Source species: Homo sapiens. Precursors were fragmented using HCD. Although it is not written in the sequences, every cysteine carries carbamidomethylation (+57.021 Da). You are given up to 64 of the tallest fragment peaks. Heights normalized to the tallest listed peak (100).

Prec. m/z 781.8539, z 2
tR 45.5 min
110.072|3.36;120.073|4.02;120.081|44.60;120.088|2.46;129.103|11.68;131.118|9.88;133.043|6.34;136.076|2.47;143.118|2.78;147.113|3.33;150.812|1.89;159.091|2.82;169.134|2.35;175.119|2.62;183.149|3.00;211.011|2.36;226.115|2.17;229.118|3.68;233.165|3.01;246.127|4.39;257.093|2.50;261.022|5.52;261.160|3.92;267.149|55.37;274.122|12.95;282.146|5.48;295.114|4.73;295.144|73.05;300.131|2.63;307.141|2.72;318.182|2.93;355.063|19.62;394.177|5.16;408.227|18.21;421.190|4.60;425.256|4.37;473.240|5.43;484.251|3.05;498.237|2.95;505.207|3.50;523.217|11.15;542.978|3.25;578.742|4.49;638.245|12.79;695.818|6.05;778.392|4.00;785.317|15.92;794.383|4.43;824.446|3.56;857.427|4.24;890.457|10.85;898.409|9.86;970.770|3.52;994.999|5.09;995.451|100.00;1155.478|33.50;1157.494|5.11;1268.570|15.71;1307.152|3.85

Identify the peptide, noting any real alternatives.
FFLCPLFDESCK (very strong, 99%)

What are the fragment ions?
120.081 is immonium F | 129.103 is y(1)-H2O | 133.043 is immonium C(cam) | 147.113 is y(1) | 233.165 is internal FL-CO | 246.127 is internal LC-CO | 261.160 is internal FL | 267.149 is a(2) | 274.122 is internal LC | 295.144 is b(2) | 307.141 is y(2) | 394.177 is y(3) | 408.227 is b(3) | 421.190 is internal FLC | 473.240 is internal PLFD | 498.237 is y(8)(2+) | 505.207 is y(4)-H2O | 523.217 is y(4) | 638.245 is y(5) | 778.392 is b(6) | 785.317 is y(6) | 898.409 is y(7) | 995.451 is y(8) | 1155.478 is y(9) | 1268.570 is y(10)

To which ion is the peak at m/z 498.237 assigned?
The signal at m/z 498.237 corresponds to y(8)(2+), namely the last 8 residues (PLFDESCK), charge 2+.

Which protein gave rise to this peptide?
Insulin-degrading enzyme (IDE, P14735), residues 168 to 179.

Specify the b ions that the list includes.
b2, b3 and b6.

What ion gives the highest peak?
mz=995.451; ion=y(8); description=the last 8 residues (PLFDESCK), charge 1+